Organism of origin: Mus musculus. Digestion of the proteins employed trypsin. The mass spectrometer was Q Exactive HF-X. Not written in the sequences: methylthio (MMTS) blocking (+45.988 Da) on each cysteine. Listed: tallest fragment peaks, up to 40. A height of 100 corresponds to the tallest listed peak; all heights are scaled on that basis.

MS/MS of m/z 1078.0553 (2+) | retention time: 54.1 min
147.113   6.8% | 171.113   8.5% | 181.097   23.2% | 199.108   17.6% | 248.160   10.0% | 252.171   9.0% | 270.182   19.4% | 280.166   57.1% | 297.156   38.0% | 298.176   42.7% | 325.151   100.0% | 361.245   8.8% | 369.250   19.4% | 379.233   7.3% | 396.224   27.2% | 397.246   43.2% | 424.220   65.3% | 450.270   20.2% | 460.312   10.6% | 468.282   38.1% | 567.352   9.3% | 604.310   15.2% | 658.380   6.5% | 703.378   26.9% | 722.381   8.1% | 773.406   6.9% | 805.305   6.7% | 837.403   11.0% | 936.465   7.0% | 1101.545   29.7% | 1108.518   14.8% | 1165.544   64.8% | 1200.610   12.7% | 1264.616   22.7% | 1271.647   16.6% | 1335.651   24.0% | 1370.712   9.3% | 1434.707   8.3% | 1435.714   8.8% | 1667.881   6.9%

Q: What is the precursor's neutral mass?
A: The calculation (m/z − 1.00728) × 2 returns 2154.096 Da.

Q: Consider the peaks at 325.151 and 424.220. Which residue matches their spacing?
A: Gap: 99.069 | Match: valine (V) | Residue mass: 99.068

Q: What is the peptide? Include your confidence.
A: [Gln->pyro-Glu]-QNVVPTVVAVGGDVDM[Oxidation]DVLTK [99%]

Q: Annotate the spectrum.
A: 147.11 [y(1)] | 248.16 [y(2)] | 361.25 [y(3)] | 460.31 [y(4)] | 722.38 [y(6)] | 837.40 [y(7)] | 936.47 [y(8)] | 1108.52 [y(10)] | 1165.54 [y(11)] | 1264.62 [y(12)] | 1335.65 [y(13)] | 1434.71 [y(14)] | 325.15 [b(3)] | 424.22 [b(4)] | 658.38 [y(6)-CH4SO] | 773.41 [y(7)-CH4SO] | 1101.55 [y(11)-CH4SO] | 1200.61 [y(12)-CH4SO] | 1271.65 [y(13)-CH4SO] | 1370.71 [y(14)-CH4SO] | 1667.88 [y(17)-CH4SO] | 604.31 [b(6)-H2O] | 703.38 [b(7)-H2O] | 297.16 [a(3)] | 396.22 [a(4)] | 171.11 [internal VA] | 181.10 [internal PT-H2O] | 199.11 [internal PT] | 270.18 [internal VVA] | 280.17 [internal VPT-H2O] | 298.18 [internal VPT] | 369.25 [internal VVAV] | 397.25 [internal VVPT] | 468.28 [internal PTVVA] | 567.35 [internal PTVVAV] | 1435.71 [y(14) isotope]

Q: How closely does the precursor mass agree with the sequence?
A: The mass error is +3.8 ppm, as the calculated m/z is 1078.0512.

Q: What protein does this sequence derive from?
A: Collagen alpha-2(VI) chain (Col6a2, Q02788), residues 982 to 1002.